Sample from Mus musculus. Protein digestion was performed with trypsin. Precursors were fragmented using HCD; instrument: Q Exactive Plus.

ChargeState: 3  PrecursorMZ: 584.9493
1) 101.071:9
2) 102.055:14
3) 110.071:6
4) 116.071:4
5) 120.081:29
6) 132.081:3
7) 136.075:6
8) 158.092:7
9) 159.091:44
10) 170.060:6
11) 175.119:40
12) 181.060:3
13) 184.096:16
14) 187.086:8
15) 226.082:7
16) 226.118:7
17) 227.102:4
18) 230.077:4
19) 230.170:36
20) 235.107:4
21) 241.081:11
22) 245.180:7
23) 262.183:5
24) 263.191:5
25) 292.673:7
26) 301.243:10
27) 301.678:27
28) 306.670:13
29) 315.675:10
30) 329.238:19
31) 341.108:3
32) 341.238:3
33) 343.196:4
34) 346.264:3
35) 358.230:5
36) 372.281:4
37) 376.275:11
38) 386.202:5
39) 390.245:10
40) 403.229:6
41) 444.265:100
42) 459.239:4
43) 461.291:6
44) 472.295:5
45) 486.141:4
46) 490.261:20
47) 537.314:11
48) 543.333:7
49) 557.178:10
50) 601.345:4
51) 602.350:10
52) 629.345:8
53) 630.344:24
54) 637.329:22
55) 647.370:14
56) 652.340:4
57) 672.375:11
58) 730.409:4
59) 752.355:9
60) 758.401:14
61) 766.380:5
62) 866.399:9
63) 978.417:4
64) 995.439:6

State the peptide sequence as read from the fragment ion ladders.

For precursor m/z 584.9493 and charge 3+: neutral mass 1751.826 Da.

y fragments, read from the C-terminus, starting with one water and one proton (19.018):
y1 175.119: +156.101 = R
y 403.229: +228.110 = possibly D + L/I, or E + V, or M + P (order not shown)
y 490.261: +87.032 = S
y 637.329: +147.068 = F
y 752.355: +115.026 = D
y 866.399: +114.044 = N
y 995.439: +129.040 = E
Delta (MH+ - last y): 757.39 = an unread stretch

Here is the b series, read from the N-terminus and starting from a proton (1.007):
b1 329.238: +328.231 = V with the terminal +229.16
b2 444.265: +115.027 = D
b3 630.344: +186.079 = W
b4 758.401: +128.057 = Q

That gives [+229.1629]-VDWQENDFS{228.110}R; these steps do not settle the rest.

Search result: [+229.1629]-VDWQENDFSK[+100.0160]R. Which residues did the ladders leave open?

228.110 = K[+100.0160] (calculated 228.111)
Whole peptide: calculated 1751.832 Da, measured 1751.826.

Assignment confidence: 0.90
Annotated peaks: y_1 175.119 | y_2 403.229 | y_3 490.261 | y_4 637.329 | y_5 752.355 | y_6 866.399 | y_7 995.439 | b_1 329.238 | b_2 444.265 | b_3 630.344 | b_4 758.401 | y_1-NH3 158.092 | y_2-NH3 386.202 | y_7-NH3 978.417 | a_1 301.243 | a_3 602.350 | a_4 730.409 | int. ND 230.077 | int. FS 235.107 | imm Q 101.071 | imm E 102.055 | imm F 120.081 | imm W 159.091 | cleaved tag 230.170